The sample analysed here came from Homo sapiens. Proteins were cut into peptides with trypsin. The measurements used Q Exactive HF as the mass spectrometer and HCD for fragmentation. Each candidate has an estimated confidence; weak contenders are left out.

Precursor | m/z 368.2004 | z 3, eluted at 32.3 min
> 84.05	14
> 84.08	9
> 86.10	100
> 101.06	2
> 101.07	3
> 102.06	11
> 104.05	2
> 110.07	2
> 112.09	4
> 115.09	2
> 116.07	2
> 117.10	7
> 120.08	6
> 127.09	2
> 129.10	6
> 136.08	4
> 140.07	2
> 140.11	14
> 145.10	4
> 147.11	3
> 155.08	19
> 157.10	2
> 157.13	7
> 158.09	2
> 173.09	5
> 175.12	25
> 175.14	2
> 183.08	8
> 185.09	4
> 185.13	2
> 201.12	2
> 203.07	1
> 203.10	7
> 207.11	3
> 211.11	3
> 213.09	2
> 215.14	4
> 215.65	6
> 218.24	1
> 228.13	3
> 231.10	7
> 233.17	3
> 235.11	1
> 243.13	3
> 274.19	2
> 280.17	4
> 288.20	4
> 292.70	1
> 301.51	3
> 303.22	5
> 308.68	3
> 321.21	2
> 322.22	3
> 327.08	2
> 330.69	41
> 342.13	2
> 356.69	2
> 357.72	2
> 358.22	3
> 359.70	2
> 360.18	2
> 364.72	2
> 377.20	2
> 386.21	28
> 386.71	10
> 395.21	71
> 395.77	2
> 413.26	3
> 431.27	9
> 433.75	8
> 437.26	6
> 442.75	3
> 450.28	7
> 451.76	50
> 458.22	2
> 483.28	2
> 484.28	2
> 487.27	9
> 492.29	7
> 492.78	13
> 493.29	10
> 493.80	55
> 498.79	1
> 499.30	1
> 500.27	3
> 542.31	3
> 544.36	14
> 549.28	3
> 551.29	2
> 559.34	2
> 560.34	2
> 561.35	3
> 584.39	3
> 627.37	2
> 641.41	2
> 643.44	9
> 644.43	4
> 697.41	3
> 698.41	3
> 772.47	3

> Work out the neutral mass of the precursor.
It comes to 1101.579 Da, via (m/z − 1.00728) × 3.

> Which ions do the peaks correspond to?
y1 +R (175.12), y2 +V (274.19), y3++ +R (215.65), y4 +E (559.34), y4++ (280.17), y5++ +T (330.69), y6++ +E (395.21), y7++ +L (451.76), y7+++ (301.51), y8++ +A (487.27), y1-NH3 (158.09), y3-NH3 (413.26), y4-NH3 (542.31), y6-H2O++ (386.21), y6-NH3++ (386.71), y7-H2O++ (442.75), b2-H2O (183.08), a1 (102.06), a2 (173.09), AL-CO internal (157.13), AL internal (185.13), ET-CO internal (203.10), ET-H2O internal (213.09), LE-CO internal (215.14), ET internal (231.10), LE internal (243.13), Imm-E-H2O (84.05), Imm-L/I (86.10), Imm-R-NH3 (112.09)

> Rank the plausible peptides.
1. EALETERVR [0.99]